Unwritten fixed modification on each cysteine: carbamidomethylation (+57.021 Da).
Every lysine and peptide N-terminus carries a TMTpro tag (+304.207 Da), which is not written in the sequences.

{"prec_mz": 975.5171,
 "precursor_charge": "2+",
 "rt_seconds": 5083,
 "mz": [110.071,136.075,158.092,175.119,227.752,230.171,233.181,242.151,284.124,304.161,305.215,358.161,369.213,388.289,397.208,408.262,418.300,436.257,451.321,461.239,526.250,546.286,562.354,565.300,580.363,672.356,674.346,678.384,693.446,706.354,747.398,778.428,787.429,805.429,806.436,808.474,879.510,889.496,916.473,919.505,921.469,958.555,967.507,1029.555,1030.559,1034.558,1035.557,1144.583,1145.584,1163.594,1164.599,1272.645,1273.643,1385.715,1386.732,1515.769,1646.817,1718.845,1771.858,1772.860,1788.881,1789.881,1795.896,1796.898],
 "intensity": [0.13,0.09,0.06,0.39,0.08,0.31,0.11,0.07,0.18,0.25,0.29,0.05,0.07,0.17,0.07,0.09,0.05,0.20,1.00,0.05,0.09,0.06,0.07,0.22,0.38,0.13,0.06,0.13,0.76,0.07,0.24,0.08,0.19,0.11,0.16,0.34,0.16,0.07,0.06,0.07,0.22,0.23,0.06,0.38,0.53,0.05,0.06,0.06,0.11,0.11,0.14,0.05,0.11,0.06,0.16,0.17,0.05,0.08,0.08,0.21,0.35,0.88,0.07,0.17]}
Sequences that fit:
1. MELQDLELQLEER (very strong)
Mods: only the fixed ones
Molecular formula: C77[13C]7H141N19[15N]2O29S
Calculated mass: 1949.0100 Da
Precursor error: +4.9 ppm
Intensity explained: 31%
Backbone bonds with an ion: 11 of 12
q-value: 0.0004
From protein: Protein ITPRID2 (ITPRID2, P28290)
Measured neutral mass: 1949.020 Da
Annotation: 175.119: y(1), 304.161: y(2), 546.286: y(4), 674.346: y(5), 787.429: y(6), 916.473: y(7), 1029.555: y(8), 1144.583: y(9), 1272.645: y(10), 1385.715: y(11), 436.257: b(1), 565.300: b(2), 678.384: b(3), 806.436: b(4), 921.469: b(5), 1034.558: b(6), 1163.594: b(7), 158.092: y(1)-17, 1145.584: b(7)-18, 1386.732: b(9)-18, 408.262: a(1), 358.161: int DLE, 305.215: cleaved tag, 1164.599: b(7) 13C

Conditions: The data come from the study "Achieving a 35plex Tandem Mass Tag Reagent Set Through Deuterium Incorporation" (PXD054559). The sample material stems from Homo sapiens. Sample conditions: material: cells. Enzymatic digestion was performed using trypsin. MS2 fragmentation method: HCD.